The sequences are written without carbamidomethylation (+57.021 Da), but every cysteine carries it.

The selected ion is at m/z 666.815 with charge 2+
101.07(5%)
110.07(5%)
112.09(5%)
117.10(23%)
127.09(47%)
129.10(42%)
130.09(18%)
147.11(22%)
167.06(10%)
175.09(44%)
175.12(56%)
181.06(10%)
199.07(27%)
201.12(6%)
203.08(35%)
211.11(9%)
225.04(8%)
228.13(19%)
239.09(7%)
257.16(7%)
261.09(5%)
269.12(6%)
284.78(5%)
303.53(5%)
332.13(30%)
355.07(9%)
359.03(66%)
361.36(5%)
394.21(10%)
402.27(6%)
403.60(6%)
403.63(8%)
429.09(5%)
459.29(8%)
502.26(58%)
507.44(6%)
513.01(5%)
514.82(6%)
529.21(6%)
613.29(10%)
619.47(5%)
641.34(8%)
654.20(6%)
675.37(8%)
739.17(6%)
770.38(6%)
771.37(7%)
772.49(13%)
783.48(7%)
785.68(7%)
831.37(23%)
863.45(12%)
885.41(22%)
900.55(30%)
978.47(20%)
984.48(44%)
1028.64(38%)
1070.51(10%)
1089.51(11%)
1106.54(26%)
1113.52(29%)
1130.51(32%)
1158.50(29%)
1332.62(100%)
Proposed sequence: AMEVDERPTER (very high, 99%)
Elemental formula: C53H89N17O21S
Theoretical neutral mass: 1331.6140 Da
Bond coverage: 5 of 10
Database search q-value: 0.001
Measured neutral mass: 1331.615 Da
Residues the ladder does not order: A1-M2, V4-D5, E6-R7, P8-E10
Assignments:
- imm. R-NH3, 112.09
- a_2, 175.09
- y_1, 175.12
- b_2, 203.08
- b_3, 332.13
- y_6 2+, 394.21
- y_4, 502.26
- y_5-NH3, 641.34
- y_6-NH3, 770.38
- b_7, 831.37
- y_7-NH3, 885.41
- y_8-NH3, 984.48
- y_9-NH3, 1113.52
- a_10, 1130.51
- b_10, 1158.50
- prec, 1332.62
Another precursor seems to contribute: VQQDSTTDALQK [z=2] - y_1 147.11, b_2 228.13, y_4 459.29, y_8 863.45, y_9 978.47, y_10 1106.54

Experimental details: The sample was obtained from Schistosoma mansoni. Sample conditions: material: esophageal fragment; time: adult, 45 days after mouse infection. Cleavage enzyme: trypsin.